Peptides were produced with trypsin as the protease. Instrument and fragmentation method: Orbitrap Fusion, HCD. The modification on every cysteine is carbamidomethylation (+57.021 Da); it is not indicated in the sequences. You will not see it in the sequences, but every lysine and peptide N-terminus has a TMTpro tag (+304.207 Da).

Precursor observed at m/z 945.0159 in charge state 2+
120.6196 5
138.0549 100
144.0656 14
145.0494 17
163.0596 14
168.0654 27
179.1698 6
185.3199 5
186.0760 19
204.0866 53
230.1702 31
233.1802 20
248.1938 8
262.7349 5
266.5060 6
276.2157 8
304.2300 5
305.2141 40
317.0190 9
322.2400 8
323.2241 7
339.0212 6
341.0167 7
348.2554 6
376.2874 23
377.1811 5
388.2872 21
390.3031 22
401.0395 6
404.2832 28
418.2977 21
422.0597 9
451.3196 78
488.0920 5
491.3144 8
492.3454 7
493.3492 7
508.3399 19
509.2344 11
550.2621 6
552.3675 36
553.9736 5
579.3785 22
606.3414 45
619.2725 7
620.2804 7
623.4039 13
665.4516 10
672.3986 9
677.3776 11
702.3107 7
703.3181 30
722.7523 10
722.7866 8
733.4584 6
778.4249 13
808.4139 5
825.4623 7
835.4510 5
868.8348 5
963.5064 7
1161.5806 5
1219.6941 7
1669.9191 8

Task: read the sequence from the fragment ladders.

The uncharged mass of the precursor at m/z 945.0159 (2+) is 1888.017 Da.

y ions read from the C-terminal end; the starting point is water plus a proton (19.018):
y1 451.3196: +432.3018 = K(+304.21)
y2 552.3675: +101.0479 = T
y3 665.4516: +113.0841 = L/I
Whole peptide (MH+) minus the last y ion: 1223.57 = a gap, left open

b ladder, read from the N-terminal end, beginning with a proton (1.007):
b1 404.2832: +403.2759 = V with the terminal +304.21
b2 491.3144: +87.0312 = S
b3 606.3414: +115.0270 = D
b4 677.3776: +71.0362 = A
b5 778.4249: +101.0473 = T
b6 835.4510: +57.0261 = G
b7 963.5064: +128.0554 = Q

Across the two ladders, b 963.5064 to the complement of y 665.4516: 261.07 = tentatively C(+57.02) + T, or M(+15.99) + N, order unknown

Sequence with mass gaps: VSDATGQ[gap 261.07]LTK. Read L as L or I.

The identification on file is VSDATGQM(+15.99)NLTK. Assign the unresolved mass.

M(+15.99)N weighs 261.078, for the gap of 261.07.
Total: 1888.022 Da calculated, 1888.017 Da from the precursor.

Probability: 99%
Fragment assignments:
451.3196 → y_1+
606.3414 → b_3+
305.2141 → whole tag
552.3675 → y_2+
404.2832 → b_1+
376.2874 → a_1+
778.4249 → b_5+
677.3776 → b_4+
665.4516 → y_3+
491.3144 → b_2+
1219.6941 → y_9-CH4SO+
963.5064 → b_7+
835.4510 → b_6+